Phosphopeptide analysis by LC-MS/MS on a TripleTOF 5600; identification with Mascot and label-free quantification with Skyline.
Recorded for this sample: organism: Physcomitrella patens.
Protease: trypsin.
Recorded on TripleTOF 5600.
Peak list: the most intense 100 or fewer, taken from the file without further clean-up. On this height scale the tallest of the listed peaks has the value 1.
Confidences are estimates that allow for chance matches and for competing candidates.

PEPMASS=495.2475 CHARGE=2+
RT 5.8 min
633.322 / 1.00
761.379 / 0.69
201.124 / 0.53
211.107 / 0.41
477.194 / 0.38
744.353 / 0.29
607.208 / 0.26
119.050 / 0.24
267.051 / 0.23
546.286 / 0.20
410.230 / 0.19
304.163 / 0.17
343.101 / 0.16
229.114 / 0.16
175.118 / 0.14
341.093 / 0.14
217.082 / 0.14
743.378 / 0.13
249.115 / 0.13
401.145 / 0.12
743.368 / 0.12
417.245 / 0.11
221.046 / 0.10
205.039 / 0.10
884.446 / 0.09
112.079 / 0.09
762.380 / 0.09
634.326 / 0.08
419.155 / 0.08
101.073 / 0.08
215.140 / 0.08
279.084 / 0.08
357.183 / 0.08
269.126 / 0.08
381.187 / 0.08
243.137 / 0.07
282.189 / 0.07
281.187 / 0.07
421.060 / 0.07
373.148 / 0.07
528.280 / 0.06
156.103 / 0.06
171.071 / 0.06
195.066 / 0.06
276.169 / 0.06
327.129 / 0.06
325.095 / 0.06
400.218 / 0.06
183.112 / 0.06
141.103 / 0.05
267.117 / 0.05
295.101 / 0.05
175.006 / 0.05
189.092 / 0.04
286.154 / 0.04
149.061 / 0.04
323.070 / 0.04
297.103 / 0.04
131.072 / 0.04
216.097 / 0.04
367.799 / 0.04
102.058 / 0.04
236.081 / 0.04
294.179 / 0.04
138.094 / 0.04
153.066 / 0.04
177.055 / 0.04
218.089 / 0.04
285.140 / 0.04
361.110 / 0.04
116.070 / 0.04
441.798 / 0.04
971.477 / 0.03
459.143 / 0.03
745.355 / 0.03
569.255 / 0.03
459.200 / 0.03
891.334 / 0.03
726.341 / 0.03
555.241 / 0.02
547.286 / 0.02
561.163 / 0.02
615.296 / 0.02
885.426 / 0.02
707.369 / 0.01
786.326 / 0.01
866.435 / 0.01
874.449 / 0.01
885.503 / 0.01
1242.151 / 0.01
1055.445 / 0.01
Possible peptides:
1. DLQSELER	0.99
PTMs: none; Formula: C40H68N12O17; Mass error: -2.1 ppm; Backbone bonds with an ion: 7 of 7; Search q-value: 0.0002; Order not shown by the fragments: none
Fragment ions:
175.118,y(1)
304.163,y(2)
417.245,y(3)
546.286,y(4)
633.322,y(5)
761.379,y(6)
381.187,y(6)^2+
874.449,y(7)
229.114,b(2)
357.183,b(3)
286.154,y(2)-H2O
400.218,y(3)-NH3
528.280,y(4)-H2O
615.296,y(5)-H2O
743.368,y(6)-H2O
744.353,y(6)-NH3
211.107,b(2)-H2O
555.241,b(5)-H2O
201.124,a(2)
216.097,int(QS)
217.082,int(SE)
547.286,y(4) isotope
634.326,y(5) isotope
745.355,y(6)-NH3 isotope
762.380,y(6) isotope